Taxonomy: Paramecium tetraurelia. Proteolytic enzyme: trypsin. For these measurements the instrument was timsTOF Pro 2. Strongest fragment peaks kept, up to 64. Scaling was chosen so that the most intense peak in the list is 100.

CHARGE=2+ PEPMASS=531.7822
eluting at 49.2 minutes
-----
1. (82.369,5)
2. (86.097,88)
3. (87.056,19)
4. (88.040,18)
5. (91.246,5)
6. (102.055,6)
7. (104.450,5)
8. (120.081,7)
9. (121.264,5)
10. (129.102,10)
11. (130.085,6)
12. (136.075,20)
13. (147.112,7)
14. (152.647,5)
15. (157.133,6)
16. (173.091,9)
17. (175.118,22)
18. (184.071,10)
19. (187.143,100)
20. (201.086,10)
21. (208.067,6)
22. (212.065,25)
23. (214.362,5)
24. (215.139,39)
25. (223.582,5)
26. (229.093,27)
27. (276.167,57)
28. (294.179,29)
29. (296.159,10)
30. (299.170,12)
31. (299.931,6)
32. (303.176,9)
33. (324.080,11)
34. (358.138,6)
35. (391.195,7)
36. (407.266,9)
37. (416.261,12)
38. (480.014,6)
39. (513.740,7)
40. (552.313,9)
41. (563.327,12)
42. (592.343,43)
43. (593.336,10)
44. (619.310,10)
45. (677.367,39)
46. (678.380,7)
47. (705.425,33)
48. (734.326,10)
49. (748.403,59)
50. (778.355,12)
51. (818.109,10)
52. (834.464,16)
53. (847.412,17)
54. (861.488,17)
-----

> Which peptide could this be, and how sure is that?
NNEINALFK (99%)

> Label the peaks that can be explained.
86.10 → imm L/I
276.17 → y2-H2O
592.34 → y5
705.43 → y6
294.18 → y2
229.09 → b2
212.07 → b2-NH3
87.06 → a1
834.46 → y7
299.17 → INA internal
129.10 → y1-H2O
407.27 → y3
147.11 → y1
120.08 → imm F
130.09 → y1-NH3
102.06 → imm E
358.14 → b3

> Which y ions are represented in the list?
y1, y2, y3, y5, y6 and y7.

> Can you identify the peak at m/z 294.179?
The annotation at m/z 294.179 is y2, which stands for the last 2 residues (FK), charge 1+.